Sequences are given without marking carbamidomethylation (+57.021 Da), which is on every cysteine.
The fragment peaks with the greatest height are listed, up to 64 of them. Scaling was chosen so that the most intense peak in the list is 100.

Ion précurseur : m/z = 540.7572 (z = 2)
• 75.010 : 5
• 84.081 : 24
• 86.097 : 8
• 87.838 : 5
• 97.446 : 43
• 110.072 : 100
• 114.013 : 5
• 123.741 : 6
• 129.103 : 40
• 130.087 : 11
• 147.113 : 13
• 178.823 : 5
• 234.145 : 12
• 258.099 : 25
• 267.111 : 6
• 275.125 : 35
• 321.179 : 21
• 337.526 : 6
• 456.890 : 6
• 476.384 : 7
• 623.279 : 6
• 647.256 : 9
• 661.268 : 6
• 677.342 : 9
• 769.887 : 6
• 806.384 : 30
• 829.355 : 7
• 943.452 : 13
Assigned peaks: 147.113 is y1 +K, 234.145 is y2 +S, 321.179 is y3 +S, 677.342 is y6 +ENI, 806.384 is y7 +E, 943.452 is y8 +H, 275.125 is b2 +HH, 267.111 is b4++ +EE, 647.256 is b5 +N, 129.103 is y1-H2O, 130.087 is y1-NH3, 258.099 is b4-H2O++, 829.355 is b7-H2O, 84.081 is imm(K-NH3), 86.097 is imm(L/I), 110.072 is imm(H)
Top hit: HHEENISSK
Estimated confidence: 99%
Molecular formula: C44H69N15O17 | Calculated monoisotopic mass: 1079.4996 Da | Precursor mass error: +0.2 ppm | Explained intensity: 77% | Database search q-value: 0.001 | Species: Mus musculus | Precursor neutral mass: 1079.500 Da | Cleavage: one end was not made by the enzyme | Order taken from the database: none

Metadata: Sampled organism(s): Mus musculus. Sample conditions: material: whole brain lysate immunoprecipitate; treatment: control IgG IP; extract: gel plug in-gel tryptic digest. Digestion: trypsin. These are HCD spectra acquired on Q Exactive Plus.